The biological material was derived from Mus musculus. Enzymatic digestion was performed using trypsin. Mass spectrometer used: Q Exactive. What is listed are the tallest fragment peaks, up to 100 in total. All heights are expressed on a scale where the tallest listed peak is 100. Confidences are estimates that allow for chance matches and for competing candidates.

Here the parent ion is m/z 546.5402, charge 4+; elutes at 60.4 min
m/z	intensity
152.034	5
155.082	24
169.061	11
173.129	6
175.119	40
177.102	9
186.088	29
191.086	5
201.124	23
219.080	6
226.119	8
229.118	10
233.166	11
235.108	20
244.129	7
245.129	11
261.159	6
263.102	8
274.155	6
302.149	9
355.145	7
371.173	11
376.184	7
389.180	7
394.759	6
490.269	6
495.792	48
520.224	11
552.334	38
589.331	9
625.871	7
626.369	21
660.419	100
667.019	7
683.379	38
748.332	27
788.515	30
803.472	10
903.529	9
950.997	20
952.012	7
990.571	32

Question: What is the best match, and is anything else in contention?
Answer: ANPGFSMLDFLSDKPFIKR
ID confidence: very high
Runners-up: none close

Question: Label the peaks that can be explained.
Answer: 175.119 y1; 660.419 y5; 788.515 y6; 394.759 y6++; 903.529 y7; 990.571 y8; 495.792 y8++; 552.334 y9++; 625.871 y10++; 683.379 y11++; 950.997 y16++; 186.088 b2; 169.061 b2-NH3; 155.082 int. PG; 173.129 int. LS-CO; 191.086 int. SM-CO; 201.124 int. LS; 219.080 int. SM; 229.118 int. LD; 233.166 int. FL-CO; 235.108 int. FS; 244.129 int. DK; 245.129 int. PF; 261.159 int. FL; 263.102 int. DF; 302.149 int. PGF; 376.184 int. LDF; 389.180 int. PGFS; 520.224 int. PGFSM